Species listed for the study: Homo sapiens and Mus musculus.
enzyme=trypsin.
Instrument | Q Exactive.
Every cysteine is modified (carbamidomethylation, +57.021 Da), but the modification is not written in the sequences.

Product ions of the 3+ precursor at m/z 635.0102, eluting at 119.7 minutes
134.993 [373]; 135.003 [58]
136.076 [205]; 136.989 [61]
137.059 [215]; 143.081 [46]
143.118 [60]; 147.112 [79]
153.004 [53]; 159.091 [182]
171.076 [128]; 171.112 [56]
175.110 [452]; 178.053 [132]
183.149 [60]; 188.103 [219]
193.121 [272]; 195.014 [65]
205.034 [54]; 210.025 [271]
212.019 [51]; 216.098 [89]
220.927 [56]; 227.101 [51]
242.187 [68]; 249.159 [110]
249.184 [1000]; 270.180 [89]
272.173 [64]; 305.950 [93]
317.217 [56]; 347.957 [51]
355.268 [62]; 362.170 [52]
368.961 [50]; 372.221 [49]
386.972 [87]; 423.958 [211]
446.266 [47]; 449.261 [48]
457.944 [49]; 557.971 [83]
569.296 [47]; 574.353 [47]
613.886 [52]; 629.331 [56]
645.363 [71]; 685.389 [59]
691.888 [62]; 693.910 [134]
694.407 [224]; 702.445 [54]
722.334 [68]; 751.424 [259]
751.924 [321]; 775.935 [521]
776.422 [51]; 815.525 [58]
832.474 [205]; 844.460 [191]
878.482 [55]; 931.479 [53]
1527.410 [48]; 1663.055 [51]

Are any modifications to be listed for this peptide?
No, there is none to report.

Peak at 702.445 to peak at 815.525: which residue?
Spacing 113.080 -> leucine or isoleucine (L/I), residue mass 113.084.

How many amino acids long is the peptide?
Residue count: 16.

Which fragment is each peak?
{"147.112": "y1+ +K", "317.217": "y3+ +GL", "446.266": "y4+ +E", "574.353": "y5+ +K", "702.445": "y6+ +K", "815.525": "y7+ +L", "613.886": "y11++", "693.910": "y12++ +C", "751.424": "y13++ +D", "844.460": "y14++ +W", "216.098": "b2+ +NT", "242.187": "y2-H2O+", "685.389": "y12-NH3++", "188.103": "a2+", "629.331": "prec-NH3+++", "159.091": "imm. W", "694.407": "y12++ iso1", "751.924": "y13++ iso1"}

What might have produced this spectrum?
NTWDCGLQILKKEGLK, very high, 99%

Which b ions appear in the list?
b2.

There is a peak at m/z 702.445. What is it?
The identity of the m/z 702.445 peak is y6+: the last 6 residues (KKEGLK), charge 1+.

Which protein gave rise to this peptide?
Tricarboxylate transport protein, mitochondrial (SLC25A1, P53007, Homo sapiens), residues 258 to 273.